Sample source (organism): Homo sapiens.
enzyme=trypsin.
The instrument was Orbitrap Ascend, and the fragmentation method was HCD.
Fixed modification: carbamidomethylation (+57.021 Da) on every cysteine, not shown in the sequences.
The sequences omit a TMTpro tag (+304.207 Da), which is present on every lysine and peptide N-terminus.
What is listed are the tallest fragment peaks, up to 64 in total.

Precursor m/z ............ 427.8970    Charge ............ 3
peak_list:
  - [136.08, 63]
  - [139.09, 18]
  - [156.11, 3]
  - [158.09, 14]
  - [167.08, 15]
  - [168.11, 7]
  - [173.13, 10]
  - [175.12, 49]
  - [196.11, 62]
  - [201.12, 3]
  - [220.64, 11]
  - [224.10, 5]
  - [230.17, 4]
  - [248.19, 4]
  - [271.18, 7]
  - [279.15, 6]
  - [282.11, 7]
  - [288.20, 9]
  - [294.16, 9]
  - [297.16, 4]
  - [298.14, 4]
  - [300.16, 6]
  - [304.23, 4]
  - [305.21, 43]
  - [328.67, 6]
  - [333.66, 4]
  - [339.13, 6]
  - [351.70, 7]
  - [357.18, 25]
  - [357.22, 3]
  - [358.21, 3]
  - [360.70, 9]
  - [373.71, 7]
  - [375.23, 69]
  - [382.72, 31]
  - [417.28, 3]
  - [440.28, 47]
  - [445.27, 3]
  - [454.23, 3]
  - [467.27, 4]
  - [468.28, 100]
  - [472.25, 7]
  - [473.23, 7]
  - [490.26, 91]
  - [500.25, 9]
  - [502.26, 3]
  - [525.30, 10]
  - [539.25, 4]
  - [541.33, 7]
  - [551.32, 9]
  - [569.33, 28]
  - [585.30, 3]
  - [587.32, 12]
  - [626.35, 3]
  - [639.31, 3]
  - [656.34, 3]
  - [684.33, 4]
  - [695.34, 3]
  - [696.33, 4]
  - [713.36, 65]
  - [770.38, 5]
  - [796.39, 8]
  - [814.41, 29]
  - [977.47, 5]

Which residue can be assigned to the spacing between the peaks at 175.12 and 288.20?
They sit 113.08 apart, and that matches leucine or isoleucine (L/I) (residue mass 113.08).

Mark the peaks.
[(175.12, "y1"), (288.20, "y2"), (375.23, "y3"), (490.26, "y4"), (587.32, "y5"), (294.16, "y5 2+"), (656.34, "y6"), (328.67, "y6 2+"), (713.36, "y7"), (357.18, "y7 2+"), (814.41, "y8"), (468.28, "b1"), (569.33, "b2"), (626.35, "b3"), (158.09, "y1-NH3"), (271.18, "y2-NH3"), (357.22, "y3-H2O"), (358.21, "y3-NH3"), (472.25, "y4-H2O"), (473.23, "y4-NH3"), (639.31, "y6-NH3"), (695.34, "y7-H2O"), (696.33, "y7-NH3"), (796.39, "y8-H2O"), (551.32, "b2-H2O"), (440.28, "a1"), (541.33, "a2"), (139.09, "int S[Dehydrated]P-CO"), (167.08, "int S[Dehydrated]P"), (173.13, "int SL-CO"), (201.12, "int SL"), (224.10, "int GS[Dehydrated]P"), (282.11, "int S[Dehydrated]PD"), (339.13, "int GS[Dehydrated]PD"), (136.08, "imm. Y"), (305.21, "tag ion")]

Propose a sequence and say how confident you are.
  YTGS[Dehydrated]PDSLR - 0.90

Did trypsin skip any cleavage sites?
No missed cleavages.

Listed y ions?
y1, y2, y3, y4, y5, y6, y7 and y8.

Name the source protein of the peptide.
Plexin-A4 (PLXNA4, Q9HCM2), residues 1627 to 1635 (not unique: other genes encoding it, 1).

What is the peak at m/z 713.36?
The peak at m/z 713.36 is the ion y7, which here means the last 7 residues (GSPDSLR), charge 1+.